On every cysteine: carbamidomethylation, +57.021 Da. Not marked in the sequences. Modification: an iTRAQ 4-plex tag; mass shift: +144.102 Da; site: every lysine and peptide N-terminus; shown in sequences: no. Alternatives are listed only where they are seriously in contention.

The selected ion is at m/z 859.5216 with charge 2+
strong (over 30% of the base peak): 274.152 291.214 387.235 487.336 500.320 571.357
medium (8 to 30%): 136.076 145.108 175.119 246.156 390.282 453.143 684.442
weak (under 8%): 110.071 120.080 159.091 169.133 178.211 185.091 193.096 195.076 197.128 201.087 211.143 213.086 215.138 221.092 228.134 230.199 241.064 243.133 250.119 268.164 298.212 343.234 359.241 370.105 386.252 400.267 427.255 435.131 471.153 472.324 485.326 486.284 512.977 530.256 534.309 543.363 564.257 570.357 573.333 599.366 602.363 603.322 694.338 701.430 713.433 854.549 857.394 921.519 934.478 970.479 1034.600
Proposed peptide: EILALIGYVDPVK (0.99)
Elemental formula: C76[13C]6H136N16[15N]2O21
Theoretical neutral mass: 1717.0269 Da
Protein: Calcium-independent phospholipase A2-gamma (Pnpla8, Q8K1N1)
Neutral mass: 1717.029 Da
Order not shown by the fragments: none
Peak labels: 291.21 (y1), 390.28 (y2), 487.34 (y3), 602.36 (y4), 701.43 (y5), 921.52 (y7), 1034.60 (y8), 274.15 (b1), 387.24 (b2), 500.32 (b3), 571.36 (b4), 684.44 (b5), 854.55 (b7), 246.16 (a1), 359.24 (a2), 472.32 (a3), 543.36 (a4), 169.13 (PV-CO internal), 185.09 (DP-CO internal), 193.10 (GY-CO internal), 197.13 (PV internal), 213.09 (DP internal), 221.09 (GY internal), 298.21 (ILA internal), 136.08 (imm(Y)), 145.11 (intact tag)

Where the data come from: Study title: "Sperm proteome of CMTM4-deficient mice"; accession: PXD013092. The sample comes from Mus musculus. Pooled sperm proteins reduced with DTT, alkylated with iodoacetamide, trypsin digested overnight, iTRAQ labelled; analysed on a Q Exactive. Proteins were cut into peptides with trypsin. Instrument = Q Exactive.